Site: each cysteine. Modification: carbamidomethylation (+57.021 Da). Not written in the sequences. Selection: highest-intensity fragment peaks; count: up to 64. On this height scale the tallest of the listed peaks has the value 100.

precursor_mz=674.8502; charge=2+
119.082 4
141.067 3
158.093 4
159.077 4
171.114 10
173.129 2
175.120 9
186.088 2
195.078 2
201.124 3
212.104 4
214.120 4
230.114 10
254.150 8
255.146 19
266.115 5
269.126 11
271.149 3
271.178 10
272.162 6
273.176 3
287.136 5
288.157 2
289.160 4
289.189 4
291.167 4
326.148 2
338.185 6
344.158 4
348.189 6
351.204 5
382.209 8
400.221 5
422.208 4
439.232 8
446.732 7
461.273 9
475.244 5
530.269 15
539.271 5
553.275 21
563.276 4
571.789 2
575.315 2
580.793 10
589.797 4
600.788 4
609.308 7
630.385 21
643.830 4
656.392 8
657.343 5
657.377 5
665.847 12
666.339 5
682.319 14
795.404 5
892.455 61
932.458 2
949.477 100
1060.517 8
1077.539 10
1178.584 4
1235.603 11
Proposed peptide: IGTQGPLENTYR
Match confidence: 99%
Modifications: none
Chemical formula: C58H93N17O20
Precursor mass error: +5.6 ppm
Cleavages seen: 11 of 11
Species: Homo sapiens
Measured neutral mass: 1347.686 Da
Marked peaks:
141.067	GT-H2O internal
158.093	y1-NH3
159.077	GT internal
171.114	b2
175.120	y1
186.088	QG internal
212.104	TQ-H2O internal
230.114	TQ internal
254.150	b3-H2O
269.126	GTQ-H2O internal
272.162	b3
287.136	GTQ internal
338.185	y2
344.158	GTQG internal
382.209	b4-H2O
400.221	b4
422.208	y3-NH3
439.232	y3
446.732	y7++
475.244	y8++
530.269	y9-H2O++
539.271	y9++
553.275	y4
580.793	y10-H2O++
589.797	y10++
609.308	y11-H2O++
665.847	p-H2O++
666.339	p-NH3++
682.319	y5
795.404	y6
892.455	y7
932.458	y8-NH3
949.477	y8
1060.517	y9-NH3
1077.539	y9
1178.584	y10
1235.603	y11

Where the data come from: The sample material stems from Homo sapiens. Spectra were acquired by HCD fragmentation.